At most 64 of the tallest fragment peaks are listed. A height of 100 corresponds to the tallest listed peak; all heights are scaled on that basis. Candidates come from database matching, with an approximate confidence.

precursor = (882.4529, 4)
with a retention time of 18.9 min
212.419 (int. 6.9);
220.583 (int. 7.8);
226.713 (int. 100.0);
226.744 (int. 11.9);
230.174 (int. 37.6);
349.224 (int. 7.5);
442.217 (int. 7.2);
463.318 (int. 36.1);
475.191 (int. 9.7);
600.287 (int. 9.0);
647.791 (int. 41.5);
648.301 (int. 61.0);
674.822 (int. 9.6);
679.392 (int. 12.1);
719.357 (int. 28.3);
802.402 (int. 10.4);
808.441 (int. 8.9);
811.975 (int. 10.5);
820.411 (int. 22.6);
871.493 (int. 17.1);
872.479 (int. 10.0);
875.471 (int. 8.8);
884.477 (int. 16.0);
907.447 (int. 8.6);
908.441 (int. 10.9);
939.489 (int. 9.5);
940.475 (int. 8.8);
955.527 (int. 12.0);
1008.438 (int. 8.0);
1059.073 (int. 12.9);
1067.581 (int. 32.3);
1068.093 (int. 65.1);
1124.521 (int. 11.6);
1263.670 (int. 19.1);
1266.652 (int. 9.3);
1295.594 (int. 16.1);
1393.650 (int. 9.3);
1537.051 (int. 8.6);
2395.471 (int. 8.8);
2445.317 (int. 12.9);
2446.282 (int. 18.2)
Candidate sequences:
1. [TMT6plex]-DTSDATSTDNGVPESAEK[TMT6plex]PVQMETDSK[TMT6plex], probability 90%
Mods: a TMT 6/10/11-plex tag on the N-terminus, a TMT 6/10/11-plex tag on K18 and a TMT 6/10/11-plex tag on K27; Formula: C137[13C]12H243N34[15N]3O58S; Monoisotopic mass: 3525.7237 Da; Bonds covered: 11 of 26; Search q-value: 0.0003; Measured neutral mass: 3525.782 Da; Order not fixed by the main ion series: D1-D4, T8-V12, P13-A16, E17-K18, P19-Q21, T24-D25, S26-K27
Peak identities: 463.32 -> y2 | 679.39 -> y4 | 808.44 -> y5 | 939.49 -> y6 | 1263.67 -> y9 | 875.47 -> y11^2 | 1067.58 -> y15^2 | 648.30 -> b4 | 719.36 -> b5 | 820.41 -> b6 | 907.45 -> b7 | 1393.65 -> b12 | 1059.07 -> y15-17^2 | 802.40 -> b6-18 | 871.49 -> int. PESAEK[TMT6plex] | 230.17 -> intact tag | 1068.09 -> y15^2 13C

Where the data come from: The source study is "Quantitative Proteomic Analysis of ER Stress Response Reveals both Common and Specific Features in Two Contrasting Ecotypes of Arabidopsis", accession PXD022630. The sample was taken from Arabidopsis thaliana. Experimental condition: material: whole seedlings. Peptides were produced with trypsin as the protease. Data were collected with HCD fragmentation on Q Exactive.